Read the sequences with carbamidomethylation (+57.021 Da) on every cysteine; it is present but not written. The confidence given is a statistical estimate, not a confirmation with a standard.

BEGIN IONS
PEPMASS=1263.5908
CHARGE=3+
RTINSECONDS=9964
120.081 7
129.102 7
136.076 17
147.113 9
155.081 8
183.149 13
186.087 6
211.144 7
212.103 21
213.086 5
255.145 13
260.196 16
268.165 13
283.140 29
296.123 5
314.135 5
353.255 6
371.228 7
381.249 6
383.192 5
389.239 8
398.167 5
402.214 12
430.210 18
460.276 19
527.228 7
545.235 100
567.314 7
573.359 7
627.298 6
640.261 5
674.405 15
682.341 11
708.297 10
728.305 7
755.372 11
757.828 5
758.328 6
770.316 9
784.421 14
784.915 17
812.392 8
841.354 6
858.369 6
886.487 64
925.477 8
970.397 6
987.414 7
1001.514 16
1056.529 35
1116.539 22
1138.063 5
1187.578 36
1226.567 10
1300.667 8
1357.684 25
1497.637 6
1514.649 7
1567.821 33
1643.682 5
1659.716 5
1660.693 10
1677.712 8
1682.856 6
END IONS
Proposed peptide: ANGEGPGGFAEGQDNLYPGGAFDPLGLADDPDTLAELK, 0.99
Modifications: none
Calculated mass: 3787.7489 Da
Precursor error: +0.4 ppm
Backbone bonds with an ion: 19 of 37
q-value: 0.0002
From protein: Chlorophyll a-b binding protein, chloroplastic (D9Q98_003898, A0A9D4YXW0)
Position in protein: 167-204
Measured neutral mass: 3787.751 Da
Explained peaks:
m/z 120.08: imm(F)
m/z 129.10: y(1)-H2O
m/z 136.08: imm(Y)
m/z 147.11: y(1)
m/z 155.08: GP internal
m/z 183.15: PL-CO internal
m/z 186.09: b(2)
m/z 211.14: PL internal
m/z 212.10: GPG internal
m/z 213.09: DP internal
m/z 260.20: y(2)
m/z 268.17: PLG internal
m/z 283.14: PGGA internal
m/z 296.12: PDT-H2O internal
m/z 314.14: PDT internal
m/z 371.23: y(3)-H2O
m/z 381.25: PLGL internal
m/z 383.19: DPLG internal
m/z 389.24: y(3)
m/z 430.21: PGGFA internal
m/z 460.28: y(4)
m/z 545.24: PGGAFD internal
m/z 567.31: PLGLAD internal
m/z 573.36: y(5)
m/z 627.30: PDTLAE internal
m/z 674.41: y(6)
m/z 770.32: b(9)-NH3
m/z 784.42: y(15)++
m/z 784.92: y(15)++ M+1
m/z 841.35: b(10)-NH3
m/z 858.37: b(10)
m/z 886.49: y(8)
m/z 970.40: b(11)-NH3
m/z 987.41: b(11)
m/z 1001.51: y(9)
m/z 1056.53: y(21)++
m/z 1116.54: y(10)
m/z 1138.06: y(22)++
m/z 1187.58: y(11)
m/z 1300.67: y(12)
m/z 1357.68: y(13)
m/z 1514.65: b(16)
m/z 1567.82: y(15)
m/z 1659.72: b(17)-H2O
m/z 1660.69: b(17)-NH3
m/z 1677.71: b(17)
m/z 1682.86: y(16)

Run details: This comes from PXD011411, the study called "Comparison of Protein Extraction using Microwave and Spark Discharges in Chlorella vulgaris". Species sampled: Chlorella vulgaris. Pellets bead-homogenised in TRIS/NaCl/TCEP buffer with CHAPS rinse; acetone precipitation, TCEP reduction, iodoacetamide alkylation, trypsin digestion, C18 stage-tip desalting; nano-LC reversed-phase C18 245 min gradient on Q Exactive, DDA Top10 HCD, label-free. Conditions of this sample: material: whole cells; treatment: spark discharge; extract: pellet; time: directly processed. The enzyme used for digestion was trypsin. The fragmentation method was HCD, and the measurements were made on Q Exactive.